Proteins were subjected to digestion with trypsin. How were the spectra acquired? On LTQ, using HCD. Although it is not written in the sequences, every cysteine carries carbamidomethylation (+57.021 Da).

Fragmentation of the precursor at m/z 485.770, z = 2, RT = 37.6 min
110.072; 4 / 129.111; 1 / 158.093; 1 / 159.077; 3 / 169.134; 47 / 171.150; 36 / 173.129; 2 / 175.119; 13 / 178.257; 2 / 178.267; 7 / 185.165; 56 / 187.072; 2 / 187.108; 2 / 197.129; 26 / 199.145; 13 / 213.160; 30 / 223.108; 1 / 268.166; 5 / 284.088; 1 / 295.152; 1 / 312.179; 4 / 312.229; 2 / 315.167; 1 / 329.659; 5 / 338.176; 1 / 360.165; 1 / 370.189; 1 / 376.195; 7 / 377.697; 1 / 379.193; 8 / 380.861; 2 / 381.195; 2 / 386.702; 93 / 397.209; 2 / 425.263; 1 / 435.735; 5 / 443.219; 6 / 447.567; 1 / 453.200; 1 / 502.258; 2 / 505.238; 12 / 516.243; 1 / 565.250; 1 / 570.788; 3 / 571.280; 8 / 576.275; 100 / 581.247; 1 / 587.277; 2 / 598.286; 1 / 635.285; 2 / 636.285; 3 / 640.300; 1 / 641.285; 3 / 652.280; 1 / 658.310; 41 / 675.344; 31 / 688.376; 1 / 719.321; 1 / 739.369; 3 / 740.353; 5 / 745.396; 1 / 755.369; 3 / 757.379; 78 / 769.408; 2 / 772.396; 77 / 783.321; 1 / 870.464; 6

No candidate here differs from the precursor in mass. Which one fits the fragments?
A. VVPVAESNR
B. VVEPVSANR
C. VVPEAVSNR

(A)
Match counts for b and y ions: 9 for A, 4 for B and 7 for C.

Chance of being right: 98%
Peak identities: {"y1-NH3": 158.09, "VP-CO internal": 169.13, "a2": 171.15, "y1": 175.12, "VP internal": 197.13, "b2": 199.15, "PVA internal": 268.17, "y6-NH3²⁺": 329.66, "y6²⁺": 338.18, "y3": 376.20, "y7-H2O²⁺": 377.70, "y7²⁺": 386.70, "PVAE internal": 397.21, "y4": 505.24, "y5": 576.28, "PVAESN internal": 598.29, "y6": 675.34, "y7-NH3": 755.37, "y7": 772.40}
Apparently also in the isolation window: VIVSQMHR, 2+, precursor 485.27. Ions: b2 213.16, y2 312.18, b3 312.23, y3 443.22, y4 571.28, y5 658.31, y6 757.38, y7 870.46